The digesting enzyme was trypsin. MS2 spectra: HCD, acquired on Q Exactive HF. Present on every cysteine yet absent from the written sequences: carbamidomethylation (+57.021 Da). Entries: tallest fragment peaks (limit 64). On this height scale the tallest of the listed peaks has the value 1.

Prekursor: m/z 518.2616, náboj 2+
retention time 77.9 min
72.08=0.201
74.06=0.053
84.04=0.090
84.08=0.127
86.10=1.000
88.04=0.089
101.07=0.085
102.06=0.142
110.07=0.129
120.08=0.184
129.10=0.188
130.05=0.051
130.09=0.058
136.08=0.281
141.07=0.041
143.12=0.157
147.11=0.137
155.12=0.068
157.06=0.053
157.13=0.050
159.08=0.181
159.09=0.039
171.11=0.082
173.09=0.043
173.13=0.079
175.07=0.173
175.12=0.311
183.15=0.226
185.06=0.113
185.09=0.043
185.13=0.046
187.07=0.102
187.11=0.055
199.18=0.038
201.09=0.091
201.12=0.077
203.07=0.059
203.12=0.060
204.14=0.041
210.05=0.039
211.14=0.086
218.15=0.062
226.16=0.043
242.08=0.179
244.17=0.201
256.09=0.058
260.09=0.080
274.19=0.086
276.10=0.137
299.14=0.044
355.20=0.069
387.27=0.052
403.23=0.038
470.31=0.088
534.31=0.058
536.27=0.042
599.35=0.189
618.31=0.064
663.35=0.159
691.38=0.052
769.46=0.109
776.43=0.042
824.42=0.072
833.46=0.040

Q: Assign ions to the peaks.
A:
* 175.12 = y1
* 274.19 = y2
* 387.27 = y3
* 534.31 = y4
* 663.35 = y5
* 776.43 = y6
* 833.46 = y7
* 203.07 = b2
* 260.09 = b3
* 470.31 = y4-CH4SO
* 599.35 = y5-CH4SO
* 769.46 = y7-CH4SO
* 185.06 = b2-H2O
* 242.08 = b3-H2O
* 88.04 = a1
* 175.07 = a2
* 72.08 = imm. V
* 84.04 = imm. E-H2O
* 86.10 = imm. L/I
* 102.06 = imm. E

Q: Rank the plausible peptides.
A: DSGLEM[Oxidation]IVR (confidence 0.99)